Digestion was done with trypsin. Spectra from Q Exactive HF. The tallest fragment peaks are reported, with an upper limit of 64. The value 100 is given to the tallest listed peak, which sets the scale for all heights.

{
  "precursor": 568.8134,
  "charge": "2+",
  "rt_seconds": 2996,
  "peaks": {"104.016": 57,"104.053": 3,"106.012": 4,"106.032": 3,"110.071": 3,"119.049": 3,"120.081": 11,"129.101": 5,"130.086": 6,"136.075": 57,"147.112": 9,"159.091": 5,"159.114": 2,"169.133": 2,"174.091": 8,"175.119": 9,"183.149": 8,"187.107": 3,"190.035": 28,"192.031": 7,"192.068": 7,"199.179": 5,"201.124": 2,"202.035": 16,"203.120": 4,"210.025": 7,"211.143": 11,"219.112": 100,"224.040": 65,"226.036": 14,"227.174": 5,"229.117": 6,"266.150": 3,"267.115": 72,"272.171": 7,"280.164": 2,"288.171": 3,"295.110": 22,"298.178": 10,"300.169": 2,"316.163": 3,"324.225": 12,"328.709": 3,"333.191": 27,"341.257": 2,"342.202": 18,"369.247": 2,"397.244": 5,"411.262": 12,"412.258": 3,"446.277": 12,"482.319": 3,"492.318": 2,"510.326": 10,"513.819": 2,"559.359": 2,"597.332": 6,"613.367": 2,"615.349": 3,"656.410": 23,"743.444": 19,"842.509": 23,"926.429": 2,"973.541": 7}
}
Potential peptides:
- YMVSPLLWK [near certain]
Modified residues: none | Molecular formula: C56H85N11O12S | Explained intensity: 41% | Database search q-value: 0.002 | Measured neutral mass: 1135.612 Da | Cleavage: one end was not made by the enzyme
Fragment annotation: immonium M = 104.053 | y1-18 = 129.101 | y1-17 = 130.086 | immonium Y = 136.075 | y1 = 147.112 | immonium W = 159.091 | a2 = 267.115 | b2 = 295.110 | y2-17 = 316.163 | internal PLL = 324.225 | y5^2 = 328.709 | y2 = 333.191 | internal VSPL = 397.244 | internal SPLL = 411.262 | y3 = 446.277 | y4 = 559.359 | y5 = 656.410 | y6 = 743.444 | y7 = 842.509 | y8 = 973.541